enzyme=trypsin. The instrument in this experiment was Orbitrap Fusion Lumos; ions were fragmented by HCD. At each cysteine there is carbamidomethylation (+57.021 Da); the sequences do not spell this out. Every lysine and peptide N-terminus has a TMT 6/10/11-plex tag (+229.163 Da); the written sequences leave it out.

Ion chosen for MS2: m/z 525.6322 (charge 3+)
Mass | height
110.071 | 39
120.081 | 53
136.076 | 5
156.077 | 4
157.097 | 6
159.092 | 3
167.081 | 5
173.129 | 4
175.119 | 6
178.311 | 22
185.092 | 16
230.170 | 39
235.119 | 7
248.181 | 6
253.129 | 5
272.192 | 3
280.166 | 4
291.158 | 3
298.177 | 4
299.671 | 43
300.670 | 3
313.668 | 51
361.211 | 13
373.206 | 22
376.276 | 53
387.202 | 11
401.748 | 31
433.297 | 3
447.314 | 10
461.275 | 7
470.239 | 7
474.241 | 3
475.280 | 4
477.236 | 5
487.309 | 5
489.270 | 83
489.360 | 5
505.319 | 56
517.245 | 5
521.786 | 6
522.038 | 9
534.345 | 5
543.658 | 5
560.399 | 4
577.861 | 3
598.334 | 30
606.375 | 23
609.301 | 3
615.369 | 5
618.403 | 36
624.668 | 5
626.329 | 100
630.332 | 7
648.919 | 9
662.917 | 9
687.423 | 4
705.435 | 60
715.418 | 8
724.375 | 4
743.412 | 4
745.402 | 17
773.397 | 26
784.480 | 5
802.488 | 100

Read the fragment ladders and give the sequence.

Converting the precursor at m/z 525.6322 (3+) to neutral mass gives 1573.875 Da.

For the y series, read from the C-terminus and start from water plus a proton (19.018):
y1 376.276: +357.258 = K(+229.16)
y2 505.319: +129.043 = E
y3 618.403: +113.084 = L/I
y4 705.435: +87.032 = S
y5 802.488: +97.053 = P
From the last y ion to the whole peptide (MH+): 772.39 = an unread stretch

b-ion series, N-terminus onward, starting at 1.007 (a proton):
b1 361.211: +360.204 = M with the terminal +229.16
b2 489.270: +128.059 = Q
b3 626.329: +137.059 = H
b4 773.397: +147.068 = F

This spectrum was matched to MQHFPSIEK, which has a computed mass of 1573.869 Da. The steps do not tell L from I, so the letters chosen there are not shown by the ladders.

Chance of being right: 0.99
Assigned peaks: y1 (376.276); y2 (505.319); y3 (618.403); y4 (705.435); y5 (802.488); y5++ (401.748); y6++ (475.280); b1 (361.211); b2 (489.270); b3 (626.329); b3++ (313.668); b4 (773.397); b4++ (387.202); y2-H2O (487.309); y4-H2O (687.423); y5-H2O (784.480); b3-NH3 (609.301); b6-H2O++ (470.239); a2 (461.275); a3 (598.334); a4 (745.402); PS-CO internal (157.097); PS-H2O internal (167.081); PS internal (185.092); PSI-H2O internal (280.166); PSI internal (298.177); imm H (110.071); imm F (120.081); intact tag (230.170)